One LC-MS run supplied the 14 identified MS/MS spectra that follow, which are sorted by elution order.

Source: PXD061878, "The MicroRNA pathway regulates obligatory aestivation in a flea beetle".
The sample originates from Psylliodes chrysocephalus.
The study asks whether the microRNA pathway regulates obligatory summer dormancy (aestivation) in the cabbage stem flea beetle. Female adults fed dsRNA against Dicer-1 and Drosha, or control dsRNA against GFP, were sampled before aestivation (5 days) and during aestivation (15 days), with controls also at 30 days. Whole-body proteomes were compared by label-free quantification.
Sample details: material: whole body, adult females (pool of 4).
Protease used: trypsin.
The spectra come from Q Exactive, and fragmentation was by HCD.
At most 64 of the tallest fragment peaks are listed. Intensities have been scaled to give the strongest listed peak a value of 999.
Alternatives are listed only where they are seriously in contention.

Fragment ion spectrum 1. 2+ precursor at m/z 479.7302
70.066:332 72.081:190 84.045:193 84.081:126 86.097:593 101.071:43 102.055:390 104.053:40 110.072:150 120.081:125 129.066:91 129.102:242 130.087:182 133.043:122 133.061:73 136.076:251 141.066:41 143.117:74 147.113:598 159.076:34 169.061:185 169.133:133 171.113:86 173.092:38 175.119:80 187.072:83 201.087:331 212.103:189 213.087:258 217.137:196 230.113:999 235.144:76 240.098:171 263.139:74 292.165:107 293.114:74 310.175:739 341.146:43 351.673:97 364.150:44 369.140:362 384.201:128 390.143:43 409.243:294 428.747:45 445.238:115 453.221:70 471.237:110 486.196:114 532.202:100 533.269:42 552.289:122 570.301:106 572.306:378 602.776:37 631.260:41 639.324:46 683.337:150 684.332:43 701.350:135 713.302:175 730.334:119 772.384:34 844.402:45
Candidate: EGAEYVYK
Chance of being right: 99%
Lower-ranked matches: none found
Peak labels: {"imm. V": 72.081, "imm. E-H2O": 84.045, "imm. K-NH3": 84.081, "int. GA-CO": 101.071, "a1": 102.055, "int. GA": 129.066, "y1-H2O": 129.102, "y1-NH3": 130.087, "imm. Y": 136.076, "y1": 147.113, "a2": 159.076, "b2-H2O": 169.061, "int. AE-CO": 173.092, "b2": 187.072, "int. AE": 201.087, "a3": 230.113, "int. YV-CO": 235.144, "b3-H2O": 240.098, "int. YV": 263.139, "y2-H2O": 292.165, "int. EY": 293.114, "y2": 310.175, "int. AEY": 364.150, "b4-H2O": 369.140, "y3": 409.243, "b5-H2O": 532.202, "y4": 572.306, "y5-H2O": 683.337, "y5-NH3": 684.332, "y5": 701.350, "y6": 772.384}

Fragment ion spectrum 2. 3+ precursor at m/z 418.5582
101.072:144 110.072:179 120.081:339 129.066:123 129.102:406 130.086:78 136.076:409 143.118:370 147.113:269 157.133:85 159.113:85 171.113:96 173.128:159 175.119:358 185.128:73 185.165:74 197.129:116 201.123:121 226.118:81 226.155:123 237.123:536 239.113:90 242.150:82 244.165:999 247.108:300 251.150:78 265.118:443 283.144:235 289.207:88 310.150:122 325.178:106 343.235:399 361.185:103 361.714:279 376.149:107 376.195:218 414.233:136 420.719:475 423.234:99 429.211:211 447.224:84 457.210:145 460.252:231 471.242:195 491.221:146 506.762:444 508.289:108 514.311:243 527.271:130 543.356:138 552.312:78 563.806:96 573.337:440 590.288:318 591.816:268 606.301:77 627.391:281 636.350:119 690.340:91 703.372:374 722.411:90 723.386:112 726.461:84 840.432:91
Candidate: AGIATHLVDSNR
Chance of being right: 99%
Lower-ranked matches: none found
Peak labels: {"a2": 101.072, "imm. H": 110.072, "b2": 129.066, "y1": 175.119, "b3": 242.150, "int. ATH": 310.150, "y3": 376.195, "b5": 414.233, "y7 2+": 420.719, "int. IATH": 423.234, "y8 2+": 471.242, "y4": 491.221, "y9 2+": 506.762, "y5": 590.288, "y11 2+": 591.816, "y6": 703.372, "y7": 840.432}

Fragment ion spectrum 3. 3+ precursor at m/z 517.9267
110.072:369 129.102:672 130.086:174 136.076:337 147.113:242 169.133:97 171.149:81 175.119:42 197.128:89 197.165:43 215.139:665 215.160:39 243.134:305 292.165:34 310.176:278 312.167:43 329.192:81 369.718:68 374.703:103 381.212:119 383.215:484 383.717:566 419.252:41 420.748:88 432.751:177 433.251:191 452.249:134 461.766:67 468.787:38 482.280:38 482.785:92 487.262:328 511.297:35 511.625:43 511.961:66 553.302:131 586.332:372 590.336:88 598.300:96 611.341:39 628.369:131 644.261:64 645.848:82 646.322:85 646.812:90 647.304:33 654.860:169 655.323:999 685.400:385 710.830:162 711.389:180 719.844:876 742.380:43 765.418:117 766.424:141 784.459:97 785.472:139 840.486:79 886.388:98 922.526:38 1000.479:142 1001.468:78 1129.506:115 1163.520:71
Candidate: LENERDELTAAYK
Chance of being right: 99%
Lower-ranked matches: none found
Peak labels: {"y1-H2O": 129.102, "y1-NH3": 130.086, "imm. Y": 136.076, "y1": 147.113, "a2": 215.139, "b2": 243.134, "y2-H2O": 292.165, "y2": 310.176, "y3": 381.212, "y4": 452.249, "y5": 553.302, "y10 2+": 598.300, "y11-H2O 2+": 646.322, "y11-NH3 2+": 646.812, "y11 2+": 655.323, "y12 2+": 719.844, "b7": 886.388}
Likely interfering peptide: KLETGVHVVVGTPGR, 3+, precursor 516.97. Ions: y1 175.119, y3 329.192, y5 487.262, y6 586.332, b6 628.369, y7 685.400

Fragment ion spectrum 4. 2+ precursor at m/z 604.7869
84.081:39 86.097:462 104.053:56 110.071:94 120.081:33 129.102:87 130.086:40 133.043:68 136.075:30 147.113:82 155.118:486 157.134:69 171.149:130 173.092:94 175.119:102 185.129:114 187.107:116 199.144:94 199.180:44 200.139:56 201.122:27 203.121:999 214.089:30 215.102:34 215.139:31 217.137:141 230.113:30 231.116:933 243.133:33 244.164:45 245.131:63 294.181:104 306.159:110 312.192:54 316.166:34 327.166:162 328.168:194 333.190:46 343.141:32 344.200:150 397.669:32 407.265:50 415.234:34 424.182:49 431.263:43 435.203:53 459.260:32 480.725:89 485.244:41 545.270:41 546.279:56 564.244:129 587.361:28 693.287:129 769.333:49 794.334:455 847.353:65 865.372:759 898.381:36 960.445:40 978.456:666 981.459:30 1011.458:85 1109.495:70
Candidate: VMIATEEEMR
Chance of being right: 99%
Lower-ranked matches: none found
Peak labels: {"imm. L/I": 86.097, "imm. M": 104.053, "int. IA-CO": 157.134, "int. AT": 173.092, "y1": 175.119, "int. IA": 185.129, "a2": 203.121, "int. MI-CO": 217.137, "b2": 231.116, "int. MI": 245.131, "y2": 306.159, "int. MIA": 316.166, "b3": 344.200, "y6 2+": 397.669, "b4": 415.234, "y7-H2O 2+": 424.182, "y3": 435.203, "y8-H2O 2+": 480.725, "y4": 564.244, "y5": 693.287, "y6": 794.334, "y7-H2O": 847.353, "y7": 865.372, "y8-H2O": 960.445, "y8": 978.456, "y9": 1109.495}

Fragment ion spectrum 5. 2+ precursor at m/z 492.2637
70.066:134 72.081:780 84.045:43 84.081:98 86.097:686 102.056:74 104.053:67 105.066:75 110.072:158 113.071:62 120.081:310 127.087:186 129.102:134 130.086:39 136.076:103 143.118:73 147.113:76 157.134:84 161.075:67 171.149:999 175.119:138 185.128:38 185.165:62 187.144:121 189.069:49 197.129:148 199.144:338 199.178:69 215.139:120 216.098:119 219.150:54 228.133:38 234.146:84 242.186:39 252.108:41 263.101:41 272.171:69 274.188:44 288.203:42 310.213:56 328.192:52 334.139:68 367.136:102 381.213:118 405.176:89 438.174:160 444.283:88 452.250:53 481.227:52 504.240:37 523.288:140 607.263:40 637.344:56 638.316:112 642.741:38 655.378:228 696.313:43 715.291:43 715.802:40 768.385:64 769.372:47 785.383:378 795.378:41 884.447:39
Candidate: VVFDAAFSK
Chance of being right: 99%
Lower-ranked matches: none found
Peak labels: {"imm. V": 72.081, "imm. K-NH3": 84.081, "imm. F": 120.081, "y1-H2O": 129.102, "y1-NH3": 130.086, "y1": 147.113, "a2": 171.149, "b2": 199.144, "y2": 234.146, "int. FD": 263.101, "int. FDA": 334.139, "y3": 381.213, "int. FDAA": 405.176, "y4": 452.250, "y5": 523.288, "y6": 638.316, "y7": 785.383, "y8": 884.447}

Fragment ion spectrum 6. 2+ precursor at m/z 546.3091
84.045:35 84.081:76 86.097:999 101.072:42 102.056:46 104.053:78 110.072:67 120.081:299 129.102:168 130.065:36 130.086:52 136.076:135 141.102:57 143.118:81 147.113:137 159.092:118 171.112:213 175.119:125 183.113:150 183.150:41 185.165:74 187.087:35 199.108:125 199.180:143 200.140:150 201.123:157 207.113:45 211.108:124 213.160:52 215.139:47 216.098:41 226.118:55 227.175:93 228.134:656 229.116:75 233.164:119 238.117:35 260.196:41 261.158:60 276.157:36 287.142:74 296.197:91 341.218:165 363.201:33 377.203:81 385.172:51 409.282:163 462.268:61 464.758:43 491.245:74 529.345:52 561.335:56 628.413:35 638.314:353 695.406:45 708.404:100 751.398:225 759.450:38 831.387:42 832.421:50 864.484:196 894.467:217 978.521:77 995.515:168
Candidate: LNLIFNTEK
Chance of being right: 99%
Lower-ranked matches: none found
Peak labels: {"imm. E-H2O": 84.045, "imm. K-NH3": 84.081, "imm. L/I": 86.097, "imm. E": 102.056, "imm. F": 120.081, "y1-H2O": 129.102, "y1-NH3": 130.086, "y1": 147.113, "int. LI-CO": 199.180, "a2": 200.140, "b2-NH3": 211.108, "int. NT": 216.098, "int. LI": 227.175, "b2": 228.134, "int. IF-CO": 233.164, "int. IF": 261.158, "y2": 276.157, "b3": 341.218, "y3": 377.203, "y4": 491.245, "y5": 638.314, "y6": 751.398, "y7": 864.484, "y8": 978.521}

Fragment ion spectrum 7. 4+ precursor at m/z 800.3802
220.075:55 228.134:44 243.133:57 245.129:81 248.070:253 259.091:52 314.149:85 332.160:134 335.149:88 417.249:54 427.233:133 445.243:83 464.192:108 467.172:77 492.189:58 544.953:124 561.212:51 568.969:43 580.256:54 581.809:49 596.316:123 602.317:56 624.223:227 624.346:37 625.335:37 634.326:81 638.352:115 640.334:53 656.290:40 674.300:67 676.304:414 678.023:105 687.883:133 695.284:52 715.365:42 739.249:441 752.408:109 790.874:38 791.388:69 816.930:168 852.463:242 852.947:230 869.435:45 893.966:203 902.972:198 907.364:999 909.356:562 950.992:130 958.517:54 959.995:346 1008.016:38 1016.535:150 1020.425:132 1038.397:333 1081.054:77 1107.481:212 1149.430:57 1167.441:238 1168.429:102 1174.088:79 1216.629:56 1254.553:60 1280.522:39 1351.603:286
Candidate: KQFVHIASHNIVEEATNLEEGLDC[Carbamidomethyl]EC[Carbamidomethyl]R
Chance of being right: 99%
Lower-ranked matches: none found
Peak labels: {"int. NI": 228.134, "int. LE": 243.133, "int. EE": 259.091, "y2": 335.149, "y3": 464.192, "b14 3+": 544.953, "b10 2+": 581.809, "b16 3+": 602.317, "y4": 624.223, "b11 2+": 638.352, "b17 3+": 640.334, "b18 3+": 678.023, "b12 2+": 687.883, "y5": 739.249, "b13 2+": 752.408, "b14 2+": 816.930, "b16-H2O 2+": 893.966, "b16 2+": 902.972, "y7": 909.356, "b17-H2O 2+": 950.992, "b17 2+": 959.995, "b18-NH3 2+": 1008.016, "b18 2+": 1016.535, "y8": 1038.397, "b19 2+": 1081.054, "y9-H2O": 1149.430, "y9": 1167.441, "b21 2+": 1174.088, "y10": 1280.522}

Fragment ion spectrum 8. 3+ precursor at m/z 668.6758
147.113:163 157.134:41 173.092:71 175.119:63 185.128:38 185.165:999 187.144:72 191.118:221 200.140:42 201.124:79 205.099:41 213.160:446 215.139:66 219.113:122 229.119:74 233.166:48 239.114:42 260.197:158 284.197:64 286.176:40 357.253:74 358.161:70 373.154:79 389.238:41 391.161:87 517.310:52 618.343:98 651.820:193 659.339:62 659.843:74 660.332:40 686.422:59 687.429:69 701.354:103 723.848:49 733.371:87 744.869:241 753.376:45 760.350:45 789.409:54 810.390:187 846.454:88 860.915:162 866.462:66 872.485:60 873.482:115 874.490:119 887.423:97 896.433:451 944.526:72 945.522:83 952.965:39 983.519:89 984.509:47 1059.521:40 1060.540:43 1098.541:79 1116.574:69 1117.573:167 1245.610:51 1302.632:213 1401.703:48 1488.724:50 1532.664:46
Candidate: VIATMSVGFDHLDTQEIK
Chance of being right: 99%
Lower-ranked matches: none found
Peak labels: {"y1": 147.113, "int. IA-CO": 157.134, "int. AT": 173.092, "int. IA": 185.128, "a2": 185.165, "int. LD-CO": 201.124, "b2": 213.160, "int. LD": 229.119, "y2": 260.197, "b3": 284.197, "int. IAT": 286.176, "y3": 389.238, "int. ATMS": 391.161, "y5": 618.343, "y11 2+": 651.820, "y12 2+": 701.354, "y6": 733.371, "y13 2+": 744.869, "y14 2+": 810.390, "y7": 846.454, "y15 2+": 860.915, "y16-H2O 2+": 887.423, "y16 2+": 896.433, "y8": 983.519, "y9": 1098.541, "y10": 1245.610, "y11": 1302.632, "y12": 1401.703, "y13": 1488.724}

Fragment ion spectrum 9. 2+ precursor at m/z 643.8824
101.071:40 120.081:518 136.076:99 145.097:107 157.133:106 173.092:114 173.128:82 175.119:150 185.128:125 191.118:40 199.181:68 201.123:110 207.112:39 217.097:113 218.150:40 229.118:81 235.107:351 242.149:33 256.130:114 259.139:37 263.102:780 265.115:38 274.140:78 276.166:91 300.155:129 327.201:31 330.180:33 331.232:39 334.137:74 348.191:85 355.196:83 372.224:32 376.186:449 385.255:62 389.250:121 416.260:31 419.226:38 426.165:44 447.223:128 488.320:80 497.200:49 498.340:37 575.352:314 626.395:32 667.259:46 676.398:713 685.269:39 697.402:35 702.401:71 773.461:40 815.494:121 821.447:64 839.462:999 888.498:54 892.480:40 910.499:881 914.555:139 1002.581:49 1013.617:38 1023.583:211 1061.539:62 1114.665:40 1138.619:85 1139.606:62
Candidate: TATVVLEEIIAK
Chance of being right: 90%
Lower-ranked matches: none found
Peak labels: {"a2": 145.097, "b2": 173.092, "y2-NH3": 201.123, "y2": 218.150, "b3-H2O": 256.130, "b3": 274.140, "y3": 331.232, "b4-H2O": 355.196, "y6": 702.401, "y7": 815.494, "y8": 914.555, "y9": 1013.617, "y10": 1114.665}

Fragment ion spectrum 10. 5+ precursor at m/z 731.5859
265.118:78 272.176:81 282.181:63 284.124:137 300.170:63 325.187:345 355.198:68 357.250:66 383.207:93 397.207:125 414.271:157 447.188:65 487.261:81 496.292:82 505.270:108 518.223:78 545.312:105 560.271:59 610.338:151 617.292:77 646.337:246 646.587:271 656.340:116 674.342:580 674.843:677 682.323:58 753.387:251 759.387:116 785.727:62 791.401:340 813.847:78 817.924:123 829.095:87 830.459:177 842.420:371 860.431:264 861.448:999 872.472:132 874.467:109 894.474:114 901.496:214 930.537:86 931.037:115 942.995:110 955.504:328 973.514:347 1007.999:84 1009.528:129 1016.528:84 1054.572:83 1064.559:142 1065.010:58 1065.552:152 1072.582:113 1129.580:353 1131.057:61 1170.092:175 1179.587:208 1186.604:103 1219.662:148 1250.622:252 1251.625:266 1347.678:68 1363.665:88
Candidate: EYGKPVWIVPLNPEFHLTEGQPLHLEGTVEPK
Chance of being right: 90%
Lower-ranked matches: none found
Peak labels: {"a2": 265.118, "int. WI-CO": 272.176, "int. WI": 300.170, "int. PLN": 325.187, "y3-H2O": 355.198, "int. PVW": 383.207, "b8 2+": 487.261, "int. PVWI": 496.292, "y9 2+": 505.270, "y11 2+": 610.338, "b6-H2O": 656.340, "y20 3+": 753.387, "y7": 759.387, "y21 3+": 791.401, "y15 2+": 817.924, "y22 3+": 829.095, "b7-H2O": 842.420, "b7": 860.431, "y23 3+": 861.448, "y8": 872.472, "y16 2+": 874.467, "y24 3+": 894.474, "y17 2+": 942.995, "b8-H2O": 955.504, "b8": 973.514, "y9": 1009.528, "y18 2+": 1016.528, "b9-H2O": 1054.572, "b9": 1072.582, "y20 2+": 1129.580, "y21 2+": 1186.604, "y11": 1219.662}
Likely interfering peptide: LPADYAVWMGPLK, 2+, precursor 730.89. Ions: b3 282.181, y3 357.250, b4 397.207, y4 414.271, y5 545.312, b5 560.271, y7 830.459, y8 901.496, y9 1064.559, y10 1179.587, y11 1250.622, y12 1347.678

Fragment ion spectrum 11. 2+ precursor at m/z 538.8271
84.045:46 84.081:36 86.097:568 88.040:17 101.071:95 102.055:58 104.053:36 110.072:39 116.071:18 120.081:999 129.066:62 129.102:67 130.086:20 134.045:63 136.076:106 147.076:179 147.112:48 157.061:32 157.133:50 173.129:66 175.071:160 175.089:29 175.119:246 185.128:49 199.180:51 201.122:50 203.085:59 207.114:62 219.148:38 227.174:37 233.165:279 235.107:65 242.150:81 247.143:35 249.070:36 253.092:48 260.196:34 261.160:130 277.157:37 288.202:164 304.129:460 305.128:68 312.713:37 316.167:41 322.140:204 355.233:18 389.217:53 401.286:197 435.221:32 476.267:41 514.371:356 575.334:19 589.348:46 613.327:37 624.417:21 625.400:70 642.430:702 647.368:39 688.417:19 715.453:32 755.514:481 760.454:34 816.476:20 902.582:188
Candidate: SSFLQLLLR
Chance of being right: 99%
Lower-ranked matches: none found
Peak labels: {"imm. Q-NH3": 84.045, "imm. L/I": 86.097, "imm. Q": 101.071, "imm. F": 120.081, "a2": 147.076, "b2-H2O": 157.061, "b2": 175.071, "y1": 175.119, "int. LL-CO": 199.180, "int. SF-CO": 207.114, "int. LL": 227.174, "int. FL-CO": 233.165, "int. SF": 235.107, "int. LQ": 242.150, "int. FL": 261.160, "y2": 288.202, "b3-H2O": 304.129, "b3": 322.140, "int. LQL": 355.233, "int. FLQ": 389.217, "y3": 401.286, "b4": 435.221, "y4": 514.371, "y5-NH3": 625.400, "y5": 642.430, "y6": 755.514, "y7": 902.582}

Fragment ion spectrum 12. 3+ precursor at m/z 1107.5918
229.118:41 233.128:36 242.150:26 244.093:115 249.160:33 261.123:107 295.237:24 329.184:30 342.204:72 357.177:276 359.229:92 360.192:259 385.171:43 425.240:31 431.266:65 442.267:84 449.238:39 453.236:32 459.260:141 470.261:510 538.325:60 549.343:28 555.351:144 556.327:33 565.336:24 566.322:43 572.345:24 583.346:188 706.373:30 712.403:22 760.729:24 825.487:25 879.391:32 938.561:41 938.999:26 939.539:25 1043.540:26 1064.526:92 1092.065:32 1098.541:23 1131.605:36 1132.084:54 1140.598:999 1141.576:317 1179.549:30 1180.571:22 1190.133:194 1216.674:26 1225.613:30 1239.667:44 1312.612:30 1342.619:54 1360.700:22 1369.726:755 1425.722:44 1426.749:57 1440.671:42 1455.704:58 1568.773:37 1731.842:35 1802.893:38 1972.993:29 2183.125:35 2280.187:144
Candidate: ILDQIPYVVPPLGLAYIIYDQTEKEHHR
Chance of being right: 98%
Lower-ranked matches: none found
Peak labels: {"int. LD": 229.118, "int. PY-CO": 233.128, "int. QI": 242.150, "int. DQ": 244.093, "int. PY": 261.123, "b3": 342.204, "int. LDQ": 357.177, "int. PYV": 360.192, "a4": 442.267, "y3": 449.238, "b4-NH3": 453.236, "int. PYVV": 459.260, "b4": 470.261, "int. PPLGLA": 549.343, "a5": 555.351, "b5-H2O": 565.336, "b5-NH3": 566.322, "b5": 583.346, "y5": 706.373, "y17 2+": 1043.540, "y8": 1064.526, "y18 2+": 1092.065, "y19-H2O 2+": 1131.605, "y19-NH3 2+": 1132.084, "y19 2+": 1140.598, "y9": 1179.549, "y20 2+": 1190.133, "y21 2+": 1239.667, "y10": 1342.619, "y23-H2O 2+": 1360.700, "y23 2+": 1369.726, "y11": 1455.704, "y12": 1568.773, "y13": 1731.842, "y14": 1802.893, "y16": 1972.993, "y18": 2183.125, "y19": 2280.187}

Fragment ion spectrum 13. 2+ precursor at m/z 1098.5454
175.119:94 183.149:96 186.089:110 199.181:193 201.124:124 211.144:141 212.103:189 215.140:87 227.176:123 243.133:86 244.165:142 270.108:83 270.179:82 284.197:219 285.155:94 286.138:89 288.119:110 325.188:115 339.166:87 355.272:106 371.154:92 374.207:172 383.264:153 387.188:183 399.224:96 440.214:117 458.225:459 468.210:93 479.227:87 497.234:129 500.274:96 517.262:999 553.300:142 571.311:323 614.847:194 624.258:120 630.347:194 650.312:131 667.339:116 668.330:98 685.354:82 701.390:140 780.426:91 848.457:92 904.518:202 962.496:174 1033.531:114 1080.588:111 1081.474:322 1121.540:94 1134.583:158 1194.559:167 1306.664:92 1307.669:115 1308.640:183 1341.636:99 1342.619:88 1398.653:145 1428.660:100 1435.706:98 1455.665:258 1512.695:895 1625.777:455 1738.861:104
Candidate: ATDVAIIGGGFLGSELAC[Carbamidomethyl]AMSR
Chance of being right: 99%
Lower-ranked matches: none found
Peak labels: {"y1": 175.119, "b3-H2O": 270.108, "int. VAI": 284.197, "int. IGGG": 285.155, "int. DVA": 286.138, "b3": 288.119, "b4": 387.188, "int. DVAI": 399.224, "b5-H2O": 440.214, "b5": 458.225, "b6-H2O": 553.300, "b6": 571.311, "y5": 624.258, "b9-H2O": 780.426, "y10": 1081.474, "y11": 1194.559, "y12": 1341.636, "y13": 1398.653, "y14": 1455.665, "y15": 1512.695, "y16": 1625.777, "y17": 1738.861}

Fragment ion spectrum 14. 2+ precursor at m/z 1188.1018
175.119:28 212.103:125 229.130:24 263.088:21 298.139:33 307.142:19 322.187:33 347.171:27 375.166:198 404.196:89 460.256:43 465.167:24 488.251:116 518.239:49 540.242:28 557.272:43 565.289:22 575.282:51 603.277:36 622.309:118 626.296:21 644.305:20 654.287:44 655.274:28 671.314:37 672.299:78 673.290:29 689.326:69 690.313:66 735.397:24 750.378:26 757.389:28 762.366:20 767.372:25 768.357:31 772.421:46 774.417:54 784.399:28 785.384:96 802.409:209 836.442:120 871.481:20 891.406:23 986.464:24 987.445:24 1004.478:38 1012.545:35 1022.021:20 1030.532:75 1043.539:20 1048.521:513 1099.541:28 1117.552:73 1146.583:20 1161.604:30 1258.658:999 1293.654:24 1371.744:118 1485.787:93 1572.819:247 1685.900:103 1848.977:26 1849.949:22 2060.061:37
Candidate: DSIPNYLSNLPIPDTIGGWFR
Chance of being right: 99%
Lower-ranked matches: none found
Peak labels: {"y1": 175.119, "int. PN": 212.103, "b3-H2O": 298.139, "y2": 322.187, "int. PNY": 375.166, "int. IPNY": 488.251, "y4": 565.289, "int. PNYLS": 575.282, "y5": 622.309, "b6-H2O": 672.299, "int. PNYLSN": 689.326, "b6": 690.313, "y6": 735.397, "b7-H2O": 785.384, "y7": 836.442, "b9-H2O": 986.464, "b9-NH3": 987.445, "b9": 1004.478, "y18-NH3 2+": 1022.021, "y18 2+": 1030.532, "y9": 1048.521, "b10-H2O": 1099.541, "b10": 1117.552, "y10": 1161.604, "y11": 1258.658, "y12": 1371.744, "y13": 1485.787, "y14": 1572.819, "y15": 1685.900, "y16": 1848.977, "b18-H2O": 1849.949, "y18": 2060.061}